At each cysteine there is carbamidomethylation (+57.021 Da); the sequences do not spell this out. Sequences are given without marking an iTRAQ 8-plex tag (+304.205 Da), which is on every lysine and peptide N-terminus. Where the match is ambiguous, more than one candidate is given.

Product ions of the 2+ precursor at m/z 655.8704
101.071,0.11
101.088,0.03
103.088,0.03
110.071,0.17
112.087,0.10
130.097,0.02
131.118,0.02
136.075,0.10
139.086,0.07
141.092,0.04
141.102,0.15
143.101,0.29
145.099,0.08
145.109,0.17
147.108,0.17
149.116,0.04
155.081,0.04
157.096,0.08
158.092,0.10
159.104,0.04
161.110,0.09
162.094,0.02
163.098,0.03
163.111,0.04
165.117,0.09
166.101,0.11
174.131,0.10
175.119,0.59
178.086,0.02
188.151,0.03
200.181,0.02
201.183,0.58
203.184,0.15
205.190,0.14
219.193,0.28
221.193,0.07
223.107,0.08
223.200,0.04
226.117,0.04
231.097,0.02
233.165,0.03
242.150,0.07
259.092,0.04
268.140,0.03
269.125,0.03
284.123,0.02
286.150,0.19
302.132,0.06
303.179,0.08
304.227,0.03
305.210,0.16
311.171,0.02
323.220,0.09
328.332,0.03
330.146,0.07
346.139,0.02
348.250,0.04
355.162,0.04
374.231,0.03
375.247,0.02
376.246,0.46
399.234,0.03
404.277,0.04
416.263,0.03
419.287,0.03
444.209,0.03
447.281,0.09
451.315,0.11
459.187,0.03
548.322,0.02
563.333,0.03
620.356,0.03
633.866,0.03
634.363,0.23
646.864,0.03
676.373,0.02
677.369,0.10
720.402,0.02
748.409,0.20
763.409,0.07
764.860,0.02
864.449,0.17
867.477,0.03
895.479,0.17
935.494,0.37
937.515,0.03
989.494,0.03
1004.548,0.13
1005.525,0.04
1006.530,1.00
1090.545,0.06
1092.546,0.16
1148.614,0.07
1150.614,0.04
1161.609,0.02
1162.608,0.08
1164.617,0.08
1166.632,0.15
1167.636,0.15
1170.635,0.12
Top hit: AATEAFIQR, probability 99%
Theoretical neutral mass: 1309.7297 Da; Explained intensity: 34%; From protein: Fructose-bisphosphate aldolase (A0A162BDC4); Species: Ctenopharyngodon idella; Order taken from the database: none
Labelled peaks:
  101.071 Imm-Q
  112.087 Imm-R-NH3
  158.092 y1-NH3
  175.119 y1
  284.123 int(ATE-H2O)
  286.150 y2-NH3
  302.132 int(ATE)
  303.179 y2
  305.210 tag ion
  348.250 a1
  376.246 b1
  399.234 y3-NH3
  416.263 y3
  419.287 a2
  447.281 b2
  563.333 y4
  634.363 y5
  646.864 p-H2O²⁺
  677.369 b4
  748.409 b5
  763.409 y6
  864.449 y7
  895.479 b6
  935.494 y8

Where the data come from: Proteolysis: trypsin. Instrument: Q Exactive.